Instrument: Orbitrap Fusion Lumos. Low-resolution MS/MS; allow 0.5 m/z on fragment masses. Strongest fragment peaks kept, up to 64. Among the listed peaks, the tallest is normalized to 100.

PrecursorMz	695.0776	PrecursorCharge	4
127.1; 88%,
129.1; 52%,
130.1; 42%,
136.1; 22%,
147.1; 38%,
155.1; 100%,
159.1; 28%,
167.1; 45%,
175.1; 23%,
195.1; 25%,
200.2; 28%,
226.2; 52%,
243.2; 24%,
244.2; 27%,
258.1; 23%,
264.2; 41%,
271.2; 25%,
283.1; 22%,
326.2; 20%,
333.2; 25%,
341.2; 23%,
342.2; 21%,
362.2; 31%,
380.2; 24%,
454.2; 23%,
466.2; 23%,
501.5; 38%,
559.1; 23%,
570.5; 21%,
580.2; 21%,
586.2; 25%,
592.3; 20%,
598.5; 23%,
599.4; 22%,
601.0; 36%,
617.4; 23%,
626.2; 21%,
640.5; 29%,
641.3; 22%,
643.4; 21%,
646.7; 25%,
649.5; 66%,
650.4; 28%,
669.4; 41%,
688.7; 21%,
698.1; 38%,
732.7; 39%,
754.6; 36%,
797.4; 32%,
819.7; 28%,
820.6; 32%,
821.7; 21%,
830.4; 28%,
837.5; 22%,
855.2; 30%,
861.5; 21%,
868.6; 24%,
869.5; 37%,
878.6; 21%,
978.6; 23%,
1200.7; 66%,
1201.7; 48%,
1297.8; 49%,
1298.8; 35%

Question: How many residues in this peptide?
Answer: Residue count: 26.

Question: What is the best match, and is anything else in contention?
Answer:
* GPAGAAAFLHEPPS[+79.9663]PPPSFDHYLGHK: firm

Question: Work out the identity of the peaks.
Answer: a2 at 127.1, y1-18 at 129.1, immonium Y at 136.1, y1 at 147.1, b2 at 155.1, b3 at 226.2, b4 at 283.1, a5 at 326.2, y3 at 341.2, y4 at 454.2, y15^3 at 586.2, y10^2 at 601.0, y5 at 617.4, b8 at 643.4, y11^2 at 649.5, y12^2 at 698.1, y6 at 754.6, y14^2 at 830.4, y7 at 869.5, y15^2 at 878.6, y10 at 1200.7, y10 13C at 1201.7, y11 at 1297.8, y11 13C at 1298.8

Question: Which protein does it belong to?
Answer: Protein FAM171A2 (Fam171a2, A2A699), residues 462 to 487.